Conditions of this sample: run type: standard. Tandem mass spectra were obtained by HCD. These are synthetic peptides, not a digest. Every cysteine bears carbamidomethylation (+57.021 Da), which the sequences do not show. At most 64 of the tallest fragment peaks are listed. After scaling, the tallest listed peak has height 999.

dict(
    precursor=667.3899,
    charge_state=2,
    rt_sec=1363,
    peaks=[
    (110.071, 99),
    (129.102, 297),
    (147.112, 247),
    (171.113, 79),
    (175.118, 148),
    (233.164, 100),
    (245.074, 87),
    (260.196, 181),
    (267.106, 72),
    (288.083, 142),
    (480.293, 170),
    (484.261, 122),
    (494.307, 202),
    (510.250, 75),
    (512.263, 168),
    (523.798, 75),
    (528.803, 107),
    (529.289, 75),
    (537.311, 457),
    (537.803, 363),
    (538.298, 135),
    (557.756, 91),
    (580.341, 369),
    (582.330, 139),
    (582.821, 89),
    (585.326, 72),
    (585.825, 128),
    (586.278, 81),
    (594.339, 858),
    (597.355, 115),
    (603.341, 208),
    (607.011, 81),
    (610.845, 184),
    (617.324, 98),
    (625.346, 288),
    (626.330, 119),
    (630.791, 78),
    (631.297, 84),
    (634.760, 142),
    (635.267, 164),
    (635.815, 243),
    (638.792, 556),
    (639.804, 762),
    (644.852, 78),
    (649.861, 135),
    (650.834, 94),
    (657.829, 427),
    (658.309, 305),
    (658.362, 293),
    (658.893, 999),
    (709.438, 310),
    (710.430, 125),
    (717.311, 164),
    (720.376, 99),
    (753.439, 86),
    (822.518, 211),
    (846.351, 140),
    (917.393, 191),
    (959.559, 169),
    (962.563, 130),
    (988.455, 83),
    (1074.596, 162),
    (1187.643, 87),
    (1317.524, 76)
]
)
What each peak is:
- y(1), 147.112
- y(2), 260.196
- y(4), 494.307
- y(6), 709.438
- y(7), 822.518
- y(8)++, 480.293
- y(9)++, 537.311
- y(10)++, 610.845
- b(4), 512.263
- b(5), 625.346
- b(6), 753.439
- b(9), 1074.596
- b(9)++, 537.803
- b(10)++, 594.339
- y(1)-H2O, 129.102
- y(9)-NH3++, 528.803
- b(9)-NH3++, 529.289
- b(10)-H2O++, 585.326
- b(10)-NH3++, 585.825
- a(2), 233.164
- immonium H, 110.071
Proposed sequence: LFNHLKSPHLK
Match confidence: firm
PTMs: none; Elemental formula: C63H100N18O14; Theoretical neutral mass: 1332.7666 Da; Explained intensity: 37%; Cleavages seen: 9 of 10; Neutral mass: 1332.765 Da; Stretches of unproven order: P8-H9